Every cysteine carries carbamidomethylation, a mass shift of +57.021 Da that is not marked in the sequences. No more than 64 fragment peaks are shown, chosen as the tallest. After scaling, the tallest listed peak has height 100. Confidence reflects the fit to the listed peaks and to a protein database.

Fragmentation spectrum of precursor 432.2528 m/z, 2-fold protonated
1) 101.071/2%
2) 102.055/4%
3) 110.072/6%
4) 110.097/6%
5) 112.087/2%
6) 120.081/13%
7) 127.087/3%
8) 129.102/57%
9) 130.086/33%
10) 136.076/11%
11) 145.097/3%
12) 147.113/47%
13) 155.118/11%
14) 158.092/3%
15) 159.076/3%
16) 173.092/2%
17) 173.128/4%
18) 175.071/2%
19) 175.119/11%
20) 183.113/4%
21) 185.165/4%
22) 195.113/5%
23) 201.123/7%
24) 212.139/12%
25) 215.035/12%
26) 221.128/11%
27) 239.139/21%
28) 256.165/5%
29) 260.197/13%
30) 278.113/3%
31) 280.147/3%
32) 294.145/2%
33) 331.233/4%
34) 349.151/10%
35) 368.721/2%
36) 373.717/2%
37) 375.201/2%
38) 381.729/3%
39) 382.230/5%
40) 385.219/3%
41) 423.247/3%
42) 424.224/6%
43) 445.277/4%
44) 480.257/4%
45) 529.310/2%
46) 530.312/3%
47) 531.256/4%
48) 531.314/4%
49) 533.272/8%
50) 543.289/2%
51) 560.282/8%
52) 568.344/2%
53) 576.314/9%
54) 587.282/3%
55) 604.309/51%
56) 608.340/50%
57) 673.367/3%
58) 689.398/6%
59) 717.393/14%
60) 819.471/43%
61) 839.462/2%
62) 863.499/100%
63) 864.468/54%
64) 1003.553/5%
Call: [Delta:H(2)C(2)]-TKYNALK, fair, 80%
Precursor neutral mass: 862.491 Da
Fragment annotation: {"y1": 147.113, "y2": 260.197, "y3": 331.233, "y4": 445.277, "y5": 608.340, "y6^2": 368.721, "b2": 256.165, "b4": 533.272, "b5": 604.309, "b6": 717.393, "y1-H2O": 129.102, "y1-NH3": 130.086, "b2-NH3": 239.139, "b5-NH3": 587.282, "b5-NH3^2": 294.145, "a5": 576.314, "a6": 689.398, "precursor-H2O^2": 423.247, "precursor": 863.499, "YNA internal": 349.151, "Y immonium": 136.076}

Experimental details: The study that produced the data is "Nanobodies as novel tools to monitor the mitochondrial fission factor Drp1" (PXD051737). The sample was sourced from Homo sapiens. The peptides come from proteins digested with trypsin. Data were collected on Q Exactive HF. These are deconvoluted peaks, so an ion of higher charge, the precursor included, can appear at its 1+ m/z.